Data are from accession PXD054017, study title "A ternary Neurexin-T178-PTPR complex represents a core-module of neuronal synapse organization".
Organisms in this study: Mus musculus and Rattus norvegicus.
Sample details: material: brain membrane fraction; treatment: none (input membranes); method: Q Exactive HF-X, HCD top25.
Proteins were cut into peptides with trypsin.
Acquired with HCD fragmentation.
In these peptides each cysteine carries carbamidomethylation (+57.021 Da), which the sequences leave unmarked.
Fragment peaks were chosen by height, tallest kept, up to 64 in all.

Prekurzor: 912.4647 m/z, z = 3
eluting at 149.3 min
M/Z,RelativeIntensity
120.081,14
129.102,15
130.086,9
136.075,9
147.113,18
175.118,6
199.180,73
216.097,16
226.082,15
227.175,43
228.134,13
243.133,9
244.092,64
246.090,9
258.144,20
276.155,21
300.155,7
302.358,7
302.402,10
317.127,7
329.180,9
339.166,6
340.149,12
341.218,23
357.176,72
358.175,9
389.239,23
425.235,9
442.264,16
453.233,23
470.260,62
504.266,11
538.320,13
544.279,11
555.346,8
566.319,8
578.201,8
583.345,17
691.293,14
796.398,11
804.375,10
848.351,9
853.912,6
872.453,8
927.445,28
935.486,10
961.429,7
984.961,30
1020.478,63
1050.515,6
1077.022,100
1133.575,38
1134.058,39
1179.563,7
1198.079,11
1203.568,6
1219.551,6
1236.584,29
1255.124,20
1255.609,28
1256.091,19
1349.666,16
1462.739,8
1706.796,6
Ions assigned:
y18^2: 1077.022
a2: 199.180
internal LNE: 357.176
internal NE: 244.092
y17^2: 1020.478
b4: 470.260
b2: 227.175
y16^2: 984.961
y10: 1236.584
y15^2: 927.445
b11-18: 1255.609
b4-17: 453.233
b3: 341.218
y3: 389.239
y2: 276.155
y2-18: 258.144
y1: 147.113
b5: 583.345
internal NE-28: 216.097
y11: 1349.666
a4: 442.264
internal NE-18: 226.082
y1-18: 129.102
F immonium: 120.081
internal LN: 228.134
y13^2: 796.398
y4: 504.266
y20^2: 1198.079
y7: 935.486
internal EI: 243.133
y1-17: 130.086
internal LNE M+1: 358.175
b5-17: 566.319
a5: 555.346
y12: 1462.739
y9: 1179.563
internal IAD: 300.155
y8: 1050.515
internal LNE-18: 339.166
y14^2: 853.912
y10-17: 1219.551
Peptide call: LLNEIIADFDELLGEDRFQDIEK
Assignment confidence: very high, 99%
Not ruled out: none close
Modified residues: none | Formula: C122H191N29O42 | Mass error: +0.8 ppm | Matched intensity: 77%